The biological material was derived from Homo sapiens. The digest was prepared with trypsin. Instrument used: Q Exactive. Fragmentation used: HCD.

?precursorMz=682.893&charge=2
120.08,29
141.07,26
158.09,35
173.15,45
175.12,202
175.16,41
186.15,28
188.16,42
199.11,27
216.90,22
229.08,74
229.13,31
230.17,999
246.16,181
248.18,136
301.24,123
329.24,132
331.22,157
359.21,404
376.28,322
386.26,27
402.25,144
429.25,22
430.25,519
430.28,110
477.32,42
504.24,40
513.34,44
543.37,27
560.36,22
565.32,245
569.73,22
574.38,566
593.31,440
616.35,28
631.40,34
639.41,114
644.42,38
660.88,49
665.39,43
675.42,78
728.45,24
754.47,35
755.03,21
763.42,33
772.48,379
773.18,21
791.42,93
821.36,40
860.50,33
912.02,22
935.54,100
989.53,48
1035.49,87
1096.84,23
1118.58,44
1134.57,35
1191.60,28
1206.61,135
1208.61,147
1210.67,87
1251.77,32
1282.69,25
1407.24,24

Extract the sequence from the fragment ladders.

Precursor: m/z 682.893; charge: 2+; neutral mass: 1363.771 Da.

Starting from water plus a proton (19.018), the y series reads from the C-terminus:
y1 376.28: +357.26 = K(+229.16)
y2 477.32: +101.04 = T
y3 574.38: +97.06 = P
y4 675.42: +101.04 = T
y5 772.48: +97.06 = P
y6 935.54: +163.06 = Y
How far from the last y ion to MH+? 429.24 = tentatively A + E, after taking off the terminal +229.16, order unknown

From the N-terminus, the b series, with one proton (1.007) as its origin:
b1 359.21: +358.20 = E with the terminal +229.16
b2 430.25: +71.04 = A
b3 593.31: +163.06 = Y
b5 791.42: +198.11 = tentatively P + T, order unknown
Step from the last b ion to MH+ less water: 555.35 = a gap of unknown composition

The spectrum matches (tmt)-EAYPTPTK(tmt), whose calculated mass is 1363.775 Da.

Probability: 0.99
Peak identities:
- 199.11: internal PT
- 230.17: intact tag
- 331.22: a1
- 359.21: b1
- 376.28: y1
- 402.25: a2
- 430.25: b2
- 477.32: y2
- 565.32: a3
- 574.38: y3
- 593.31: b3
- 675.42: y4
- 754.47: y5-H2O
- 763.42: a5
- 772.48: y5
- 791.42: b5
- 935.54: y6